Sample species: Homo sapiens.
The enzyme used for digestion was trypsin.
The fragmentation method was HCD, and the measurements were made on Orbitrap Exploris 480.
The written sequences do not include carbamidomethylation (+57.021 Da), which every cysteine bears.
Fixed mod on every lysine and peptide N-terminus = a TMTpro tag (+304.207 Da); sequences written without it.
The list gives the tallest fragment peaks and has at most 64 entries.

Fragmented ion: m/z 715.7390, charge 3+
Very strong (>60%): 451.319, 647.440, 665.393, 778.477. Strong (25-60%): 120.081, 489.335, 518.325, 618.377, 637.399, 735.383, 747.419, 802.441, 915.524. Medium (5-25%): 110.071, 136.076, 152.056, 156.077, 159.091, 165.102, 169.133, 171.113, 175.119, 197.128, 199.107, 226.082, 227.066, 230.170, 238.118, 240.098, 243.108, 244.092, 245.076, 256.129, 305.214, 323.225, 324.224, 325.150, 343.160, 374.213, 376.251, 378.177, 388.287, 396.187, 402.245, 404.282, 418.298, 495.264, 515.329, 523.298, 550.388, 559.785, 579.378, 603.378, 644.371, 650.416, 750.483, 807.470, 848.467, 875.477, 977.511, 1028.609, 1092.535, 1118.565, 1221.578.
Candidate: VNFIPTGSAFCPVK (confidence 0.99)
Formula: C87[13C]14H159N19[15N]4O25S
Calculated mass: 2144.1949 Da
Precursor mass error: +0.1 ppm
Bond coverage: 8 of 13
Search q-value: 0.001
Source protein: Glucocorticoid-induced transcript 1 protein (GLCCI1, Q86VQ1)
Species: Homo sapiens
Assignments:
mz,ion
778.477,b(4)
665.393,b(3)
647.440,y(3)
451.319,y(1)
120.081,imm. F
518.325,b(2)
637.399,a(3)
305.214,intact tag
550.388,y(2)
404.282,b(1)
750.483,a(4)
807.470,y(4)
238.118,internal PTG-H2O
324.224,y(3)++
256.129,internal PTG
343.160,internal PTGS
Apparently also in the isolation window: ALEEQNELLSAELGGLR (3+), giving y(1) 175.119, y(4) 402.245, b(2) 489.335, y(5) 515.329, b(3) 618.377, y(6) 644.371, b(4) 747.419, y(8) 802.441, b(5) 875.477, y(9) 915.524, y(10) 1028.609, b(7) 1118.565